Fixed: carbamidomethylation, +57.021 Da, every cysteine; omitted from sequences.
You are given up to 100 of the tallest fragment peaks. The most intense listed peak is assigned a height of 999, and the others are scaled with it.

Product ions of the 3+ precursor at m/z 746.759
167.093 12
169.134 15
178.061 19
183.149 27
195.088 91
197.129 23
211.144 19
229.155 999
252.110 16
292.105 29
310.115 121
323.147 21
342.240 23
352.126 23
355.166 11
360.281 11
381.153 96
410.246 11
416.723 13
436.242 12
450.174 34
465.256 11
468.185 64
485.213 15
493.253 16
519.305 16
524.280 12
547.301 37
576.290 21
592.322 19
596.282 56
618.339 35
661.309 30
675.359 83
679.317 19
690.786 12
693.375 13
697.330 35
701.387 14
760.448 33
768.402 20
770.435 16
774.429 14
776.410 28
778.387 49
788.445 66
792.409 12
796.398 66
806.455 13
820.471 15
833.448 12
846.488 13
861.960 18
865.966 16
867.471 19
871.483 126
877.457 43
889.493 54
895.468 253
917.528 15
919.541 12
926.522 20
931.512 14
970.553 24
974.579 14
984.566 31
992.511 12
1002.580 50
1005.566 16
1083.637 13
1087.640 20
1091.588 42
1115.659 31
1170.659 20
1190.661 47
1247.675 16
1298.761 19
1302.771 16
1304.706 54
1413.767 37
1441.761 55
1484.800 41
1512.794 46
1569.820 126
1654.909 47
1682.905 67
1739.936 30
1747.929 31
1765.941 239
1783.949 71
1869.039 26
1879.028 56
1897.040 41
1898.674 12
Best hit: GHDASKTVVPVVGGHAGITIIPL (firm)
PTMs: none; Calculated monoisotopic mass: 2237.2532 Da; Share of listed intensity explained: 73%; Cleavages seen: 20 of 22; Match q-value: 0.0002; Protein match: Malate dehydrogenase, mitochondrial (mdh-2, O02640); Species: Caenorhabditis elegans; Neutral mass: 2237.255 Da; Peptide ends: one end was not made by the enzyme
Peak labels:
229.16 y2
895.47 b9
1765.94 b19-H2O
1569.82 b17
310.12 b3
381.15 b4
195.09 b2
1783.95 b19
1682.91 b18
796.40 b8
468.19 b5
596.28 b6
1879.03 b20-H2O
1441.76 b15
1304.71 b14
778.39 b8-H2O
1190.66 b12
1654.91 a18
1512.79 b16
877.46 b9-H2O
1091.59 b11
1897.04 b20
1484.80 a16
547.30 PVVGGH internal
1413.77 a15
697.33 b7
450.17 b5-H2O
292.11 b3-H2O
776.41 b17-H2O(2+)
1869.04 a20
342.24 y3
197.13 VP internal
323.15 GGHA internal
768.40 a8
679.32 b7-H2O
211.14 y2-H2O
867.47 a9
1247.68 b13
252.11 GGH internal
1005.57 b21(2+)
169.13 VP-CO internal
167.09 a2
992.51 b10
833.45 b18-NH3(2+)

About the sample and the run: The sample material stems from Caenorhabditis elegans. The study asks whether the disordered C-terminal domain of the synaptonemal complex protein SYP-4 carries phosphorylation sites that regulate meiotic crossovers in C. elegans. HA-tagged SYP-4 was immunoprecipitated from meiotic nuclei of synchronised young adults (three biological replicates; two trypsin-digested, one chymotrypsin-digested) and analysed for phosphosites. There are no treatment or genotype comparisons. Sample details: strain: syp-4::ha(ie29); gfp::cosa-1(meIs8); genotype: HA-tagged SYP-4, GFP-tagged COSA-1; material: meiotic nuclei from germline; time: young adult (48 hours after L1); medium: peptone-enriched nematode growth medium with E. coli OP50; treatment: bait: anti-HA antibody (SYP-4::HA); extract: anti-HA immunoprecipitation, in-gel digestion. Proteins were subjected to digestion with chymotrypsin.